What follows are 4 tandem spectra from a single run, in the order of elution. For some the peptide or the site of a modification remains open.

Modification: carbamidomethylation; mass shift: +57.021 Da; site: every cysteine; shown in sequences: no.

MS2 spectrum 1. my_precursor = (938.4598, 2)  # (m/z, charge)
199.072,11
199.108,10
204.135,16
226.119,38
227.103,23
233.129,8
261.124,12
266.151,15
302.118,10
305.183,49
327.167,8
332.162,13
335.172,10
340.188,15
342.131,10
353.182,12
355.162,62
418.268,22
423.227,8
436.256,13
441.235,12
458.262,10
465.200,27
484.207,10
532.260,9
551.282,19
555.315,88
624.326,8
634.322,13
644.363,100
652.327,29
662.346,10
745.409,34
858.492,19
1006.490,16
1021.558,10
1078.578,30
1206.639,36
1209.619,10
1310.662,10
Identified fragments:
* 204.14 = y2
* 305.18 = y3
* 418.27 = y4
* 644.36 = y6
* 745.41 = y7
* 858.49 = y8
* 1021.56 = y9
* 1078.58 = y10
* 1209.62 = y11
* 1310.66 = y12
* 340.19 = internal PEI
* 441.24 = internal ITPE
Candidate peptides:
#1 ISM[Oxidation]M[Oxidation]ATMGYITPEITGK [85%]
#2 ISMM[Oxidation]ATM[Oxidation]GYITPEITGK [5%]
The site of the modification is ambiguous.
Chemical formula: C80H134N18O27S3; Theoretical neutral mass: 1874.8828 Da; Precursor mass error: +11.9 ppm; Residues the ladder does not order: I1-A5, P12-E13, G16-K17

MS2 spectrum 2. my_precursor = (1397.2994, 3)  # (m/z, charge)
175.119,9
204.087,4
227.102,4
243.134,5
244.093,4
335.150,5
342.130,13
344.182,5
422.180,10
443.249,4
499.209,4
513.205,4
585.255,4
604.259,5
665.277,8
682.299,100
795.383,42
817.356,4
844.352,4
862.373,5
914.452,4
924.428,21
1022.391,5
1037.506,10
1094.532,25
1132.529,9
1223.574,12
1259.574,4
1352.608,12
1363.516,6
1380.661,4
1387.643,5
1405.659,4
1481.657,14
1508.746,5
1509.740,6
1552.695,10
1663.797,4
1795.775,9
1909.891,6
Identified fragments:
* 175.12 = y1
* 335.15 = y2
* 422.18 = y3
* 682.30 = y5
* 795.38 = y6
* 924.43 = y7
* 1037.51 = y8
* 1094.53 = y9
* 1223.57 = y10
* 1352.61 = y11
* 1481.66 = y12
* 1552.70 = y13
* 1795.78 = y15
* 443.25 = b4
* 914.45 = b9
* 1405.66 = b13
* 665.28 = y5-17
* 1259.57 = b12-17
* 1387.64 = b13-18
* 227.10 = internal PE
* 243.13 = internal LE
* 244.09 = internal DQ
* 342.13 = internal PED
* 344.18 = internal TLE
* 604.26 = internal PEDVY
Candidate peptides:
#1 VTLETPDGTQSFECPEDVYILDQAEEEGLELPYSCR [90%]
Chemical formula: C180H273N43O68S2; Theoretical neutral mass: 4188.8668 Da; Precursor mass error: +2.3 ppm; Residues the ladder does not order: V1-E4, T5-T9, Q10-E13, C14-L21, D22-Q23, P32-Y33

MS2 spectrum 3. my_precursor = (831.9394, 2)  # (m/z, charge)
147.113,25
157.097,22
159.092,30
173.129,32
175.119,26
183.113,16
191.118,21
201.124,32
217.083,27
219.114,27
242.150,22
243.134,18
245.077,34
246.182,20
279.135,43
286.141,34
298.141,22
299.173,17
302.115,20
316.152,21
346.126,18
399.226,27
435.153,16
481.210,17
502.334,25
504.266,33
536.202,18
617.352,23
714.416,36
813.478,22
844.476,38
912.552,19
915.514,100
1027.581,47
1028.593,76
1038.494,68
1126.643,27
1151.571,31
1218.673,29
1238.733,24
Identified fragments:
* 147.11 = y1
* 481.21 = y4
* 1038.49 = y9
* 1151.57 = y10
* 157.10 = b2
* 286.14 = b3
* 399.23 = b4
Candidate peptides:
#1 GVELILPVDFVCSSK [75%]

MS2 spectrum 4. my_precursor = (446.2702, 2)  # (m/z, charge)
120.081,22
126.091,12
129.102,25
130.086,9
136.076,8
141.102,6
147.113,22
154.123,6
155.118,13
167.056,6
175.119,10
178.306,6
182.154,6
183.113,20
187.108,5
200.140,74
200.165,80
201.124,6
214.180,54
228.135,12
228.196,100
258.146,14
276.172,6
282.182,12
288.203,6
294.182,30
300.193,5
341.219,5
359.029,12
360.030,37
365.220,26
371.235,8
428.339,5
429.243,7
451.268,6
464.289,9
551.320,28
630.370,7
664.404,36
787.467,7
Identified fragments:
* 147.11 = y1
* 294.18 = y2
* 365.22 = y3
* 464.29 = y4
* 551.32 = y5
* 664.40 = y6
* 228.14 = b2
* 341.22 = b3
* 129.10 = y1-18
* 130.09 = y1-17
* 276.17 = y2-18
* 200.14 = a2
* 258.15 = internal SVA
* 282.18 = internal LSV-18
* 300.19 = internal LSV
* 120.08 = F immonium
Candidate peptides:
#1 NLLSVAFK [95%]
Chemical formula: C42H70N10O11; Theoretical neutral mass: 890.5226 Da; Precursor mass error: +3.7 ppm; Residues the ladder does not order: N1-L2

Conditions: Proteolytic enzyme: trypsin. The mass spectrometer was Orbitrap Fusion Lumos.